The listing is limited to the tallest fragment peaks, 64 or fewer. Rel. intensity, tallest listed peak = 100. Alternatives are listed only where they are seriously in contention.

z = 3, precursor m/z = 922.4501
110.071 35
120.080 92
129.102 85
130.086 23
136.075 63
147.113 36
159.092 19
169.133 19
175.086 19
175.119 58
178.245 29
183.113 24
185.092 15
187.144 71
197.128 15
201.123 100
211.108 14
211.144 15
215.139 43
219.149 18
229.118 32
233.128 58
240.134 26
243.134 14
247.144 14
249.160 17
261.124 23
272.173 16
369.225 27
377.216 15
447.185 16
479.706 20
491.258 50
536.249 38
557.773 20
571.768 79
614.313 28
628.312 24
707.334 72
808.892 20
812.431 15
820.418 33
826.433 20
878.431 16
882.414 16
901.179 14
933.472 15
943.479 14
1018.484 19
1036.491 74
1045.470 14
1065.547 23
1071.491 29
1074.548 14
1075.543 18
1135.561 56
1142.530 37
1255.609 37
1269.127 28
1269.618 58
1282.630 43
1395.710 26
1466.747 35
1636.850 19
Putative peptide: EVPYEGYGPHGIAIFVDTLTDNTTR
Certainty: almost certain
Chemical formula: C124H185N31O41 | Theoretical neutral mass: 2764.3344 Da | Error: -2.2 ppm | Explained intensity: 60% | Backbone bonds with an ion: 13 of 24 | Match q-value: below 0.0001 | Observed mass: 2764.328 Da | Order not fixed by the main ion series: E1-V2, P3-E5, G6-H10, G11-I12, D17-T18, T20-D21
Matched peaks:
ion	m/z
immonium H	110.07
immonium F	120.08
immonium Y	136.08
internal-VP-CO	169.13
y1	175.12
internal-TL-CO	187.14
internal-VP	197.13
a2	201.12
b2-H2O	211.11
internal-TL	215.14
internal-FV-CO	219.15
b2	229.12
internal-PY-CO	233.13
internal-FV	247.14
internal-PY	261.12
y3	377.22
internal-PYEG	447.19
y4	491.26
y6	707.33
y7	820.42
y9-H2O	1018.48
y9	1036.49
y20-H2O^2	1065.55
y20^2	1074.55
y10	1135.56
y23^2	1269.13
y23^2 isotope	1269.62
y11	1282.63
y12	1395.71
y13	1466.75
y15	1636.85

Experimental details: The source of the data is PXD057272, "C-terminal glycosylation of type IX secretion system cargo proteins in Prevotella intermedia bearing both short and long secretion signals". Derived from Prevotella intermedia ATCC 25611 = DSM 20706. Sample conditions: strain: ATCC 25611; medium: brain-heart infusion and tryptic soy broth with hemin, vitamin K and cysteine; time: 24 h growth. Proteins were proteolysed with trypsin. Recorded on Orbitrap Fusion Lumos.